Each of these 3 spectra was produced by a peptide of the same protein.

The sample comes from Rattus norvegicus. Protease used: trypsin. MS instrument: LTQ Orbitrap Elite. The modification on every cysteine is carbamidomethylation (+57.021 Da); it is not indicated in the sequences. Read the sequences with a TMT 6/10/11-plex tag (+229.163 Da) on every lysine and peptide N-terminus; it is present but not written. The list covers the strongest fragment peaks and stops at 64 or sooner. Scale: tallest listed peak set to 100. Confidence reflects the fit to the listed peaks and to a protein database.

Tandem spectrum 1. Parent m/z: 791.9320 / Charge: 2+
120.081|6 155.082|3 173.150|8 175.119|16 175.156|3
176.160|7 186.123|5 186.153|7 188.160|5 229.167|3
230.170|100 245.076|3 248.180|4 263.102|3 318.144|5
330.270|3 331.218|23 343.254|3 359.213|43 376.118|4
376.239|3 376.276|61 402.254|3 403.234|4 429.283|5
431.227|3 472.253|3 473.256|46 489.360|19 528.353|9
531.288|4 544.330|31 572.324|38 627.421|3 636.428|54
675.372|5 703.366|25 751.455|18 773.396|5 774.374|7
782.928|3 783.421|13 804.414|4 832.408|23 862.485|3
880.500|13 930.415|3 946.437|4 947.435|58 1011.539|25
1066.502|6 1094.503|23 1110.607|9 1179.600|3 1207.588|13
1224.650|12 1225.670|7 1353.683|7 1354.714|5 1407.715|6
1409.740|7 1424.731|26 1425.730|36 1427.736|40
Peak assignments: imm(F) at 120.081, cleaved tag at 230.170, internal ED at 245.076, internal DF at 263.102, a1 at 331.218, b1 at 359.213, internal MED at 376.118, y1 at 376.276, b2 at 473.256, y2 at 489.360, a3 at 544.330, b3 at 572.324, y3 at 636.428, a4 at 675.372, b4 at 703.366, y4 at 751.455, precursor-H2O^2 at 782.928, precursor-NH3^2 at 783.421, a5 at 804.414, b5 at 832.408, y5-H2O at 862.485, y5 at 880.500, b6-NH3 at 930.415, b6 at 947.435, y6 at 1011.539, a7 at 1066.502, b7 at 1094.503, y7 at 1110.607, a8 at 1179.600, b8 at 1207.588, y8 at 1224.650
ID: ENVMEDFLK
How sure: 0.99
Could also be: none found

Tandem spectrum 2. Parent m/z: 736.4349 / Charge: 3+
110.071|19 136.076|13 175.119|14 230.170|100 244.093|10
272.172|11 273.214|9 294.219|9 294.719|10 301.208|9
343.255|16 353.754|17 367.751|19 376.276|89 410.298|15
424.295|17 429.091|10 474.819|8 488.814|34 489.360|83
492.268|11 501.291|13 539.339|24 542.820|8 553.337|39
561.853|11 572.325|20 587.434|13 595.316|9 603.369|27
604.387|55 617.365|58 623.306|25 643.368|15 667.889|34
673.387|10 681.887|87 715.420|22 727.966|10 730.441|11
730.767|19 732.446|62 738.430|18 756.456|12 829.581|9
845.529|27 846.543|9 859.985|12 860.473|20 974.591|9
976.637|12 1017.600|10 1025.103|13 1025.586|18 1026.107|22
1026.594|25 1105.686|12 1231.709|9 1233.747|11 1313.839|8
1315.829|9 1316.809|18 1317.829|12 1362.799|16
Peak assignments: cleaved tag at 230.170, internal QD at 244.093, b1^2 at 294.219, b2^2 at 367.751, y1 at 376.276, b3^2 at 424.295, b4^2 at 488.814, y2 at 489.360, y7-H2O^2 at 542.820, b5^2 at 553.337, b1 at 587.434, y3 at 604.387, b6^2 at 617.365, b7^2 at 681.887, y4-NH3 at 715.420, precursor-H2O^3 at 730.441, precursor-NH3^3 at 730.767, y4 at 732.446, b8^2 at 738.430, b3-H2O at 829.581, y5 at 845.529
ID: KFLEEQEIQDLK
How sure: 0.99
Could also be: none found

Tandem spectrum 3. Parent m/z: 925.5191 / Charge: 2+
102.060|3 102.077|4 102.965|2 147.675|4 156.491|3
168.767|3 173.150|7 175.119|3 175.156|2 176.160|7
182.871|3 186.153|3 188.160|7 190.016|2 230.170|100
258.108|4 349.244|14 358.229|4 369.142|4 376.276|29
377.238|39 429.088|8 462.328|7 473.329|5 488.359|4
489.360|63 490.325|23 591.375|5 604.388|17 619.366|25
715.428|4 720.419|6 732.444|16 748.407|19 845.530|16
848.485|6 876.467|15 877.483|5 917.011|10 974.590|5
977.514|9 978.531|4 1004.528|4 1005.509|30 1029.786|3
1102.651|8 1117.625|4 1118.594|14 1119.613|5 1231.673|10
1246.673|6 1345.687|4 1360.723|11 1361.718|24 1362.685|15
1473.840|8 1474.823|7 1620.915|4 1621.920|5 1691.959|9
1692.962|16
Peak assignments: cleaved tag at 230.170, internal EQ at 258.108, a1 at 349.244, y1 at 376.276, b1 at 377.238, a2 at 462.328, y2 at 489.360, b2 at 490.325, a3 at 591.375, y3 at 604.388, b3 at 619.366, y4 at 732.444, b4 at 748.407, y5 at 845.530, b5 at 876.467, precursor-NH3^2 at 917.011, a6 at 977.514, b6 at 1005.509, b7 at 1118.594, y8 at 1231.673, y9 at 1360.723
ID: FLEEQEIQDLK
How sure: 0.99
Could also be: none found

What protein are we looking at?
6-phosphofructo-2-kinase/fructose-2,6-bisphosphatase 2 (Pfkfb2, Q9JJH5).

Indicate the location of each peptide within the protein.
ENVMEDFLK (187-195), KFLEEQEIQDLK (290-301), FLEEQEIQDLK (291-301).

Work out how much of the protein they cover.
Out of 557 residues, 21; that is 4%.